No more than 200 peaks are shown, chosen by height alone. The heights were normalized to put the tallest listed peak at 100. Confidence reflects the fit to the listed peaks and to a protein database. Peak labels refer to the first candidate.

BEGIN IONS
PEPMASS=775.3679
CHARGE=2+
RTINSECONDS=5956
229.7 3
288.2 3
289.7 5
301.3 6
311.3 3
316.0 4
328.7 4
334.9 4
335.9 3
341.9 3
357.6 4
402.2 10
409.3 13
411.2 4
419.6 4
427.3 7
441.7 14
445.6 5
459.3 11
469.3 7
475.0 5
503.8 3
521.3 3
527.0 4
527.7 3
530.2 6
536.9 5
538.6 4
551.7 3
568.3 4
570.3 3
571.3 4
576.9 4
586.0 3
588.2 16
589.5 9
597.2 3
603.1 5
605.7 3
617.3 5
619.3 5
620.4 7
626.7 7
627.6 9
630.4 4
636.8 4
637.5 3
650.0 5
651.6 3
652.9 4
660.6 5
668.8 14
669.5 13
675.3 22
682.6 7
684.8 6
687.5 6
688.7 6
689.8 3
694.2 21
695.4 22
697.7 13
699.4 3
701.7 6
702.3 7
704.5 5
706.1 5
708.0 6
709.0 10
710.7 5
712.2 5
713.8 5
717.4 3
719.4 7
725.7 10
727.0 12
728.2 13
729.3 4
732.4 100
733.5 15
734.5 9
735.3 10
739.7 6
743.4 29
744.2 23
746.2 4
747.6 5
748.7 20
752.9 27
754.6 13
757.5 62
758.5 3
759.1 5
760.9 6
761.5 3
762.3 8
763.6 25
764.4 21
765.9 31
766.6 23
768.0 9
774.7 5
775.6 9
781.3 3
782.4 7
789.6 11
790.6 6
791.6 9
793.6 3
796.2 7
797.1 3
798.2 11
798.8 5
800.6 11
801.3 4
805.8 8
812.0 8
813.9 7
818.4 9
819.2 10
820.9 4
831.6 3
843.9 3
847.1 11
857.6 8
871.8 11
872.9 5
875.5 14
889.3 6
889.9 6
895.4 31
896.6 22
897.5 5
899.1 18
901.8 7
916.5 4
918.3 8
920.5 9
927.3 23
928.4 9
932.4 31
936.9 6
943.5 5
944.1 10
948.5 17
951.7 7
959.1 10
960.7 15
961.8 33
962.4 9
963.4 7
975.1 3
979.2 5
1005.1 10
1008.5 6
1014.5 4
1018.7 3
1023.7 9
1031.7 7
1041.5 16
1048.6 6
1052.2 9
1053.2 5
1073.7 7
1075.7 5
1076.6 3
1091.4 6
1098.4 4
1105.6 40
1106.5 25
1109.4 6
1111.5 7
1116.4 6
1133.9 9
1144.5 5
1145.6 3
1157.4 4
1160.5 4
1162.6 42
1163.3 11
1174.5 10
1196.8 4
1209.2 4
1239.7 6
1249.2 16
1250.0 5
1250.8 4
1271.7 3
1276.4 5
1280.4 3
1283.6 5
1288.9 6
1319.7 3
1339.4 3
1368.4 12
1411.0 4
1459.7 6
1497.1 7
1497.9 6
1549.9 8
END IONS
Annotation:
m/z 588.2: y4
m/z 675.3: y5 +S
m/z 732.4: y6 +G
m/z 895.4: y7 +Y
m/z 1008.5: y8 +L
m/z 1105.6: y9 +P
m/z 1162.6: y10 +G
m/z 668.8: y12++ +SS
m/z 818.4: b9
m/z 875.5: b10 +G
m/z 962.4: b11 +S
m/z 1109.4: b12 +F
m/z 1144.5: y10-H2O
m/z 1091.4: b12-H2O
m/z 765.9: precursor-H2O++
m/z 733.5: y6 iso1
m/z 963.4: b11 iso1
m/z 1106.5: y9 iso1
m/z 1145.6: y10-H2O iso1
Possible sequences:
- VGGSSGPLYGSFFM(ox)K - almost certain
Modifications: oxidation on M14; Chemical formula: C71H104N16O21S; Calculated monoisotopic mass: 1548.7283 Da; Mass error: -4.5 ppm; Intensity explained: 22%; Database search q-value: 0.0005; Order taken from the database: V1-G3, F13-K15

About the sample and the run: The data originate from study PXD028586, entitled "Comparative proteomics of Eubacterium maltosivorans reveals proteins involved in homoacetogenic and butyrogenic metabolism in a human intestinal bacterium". Organism: Eubacterium maltosivorans. Sample conditions: material: cells; time: late exponential phase. Digest: trypsin. Instrument: LTQ Orbitrap (fragmentation by CID). The fragment scans are low resolution (about ±0.5 m/z).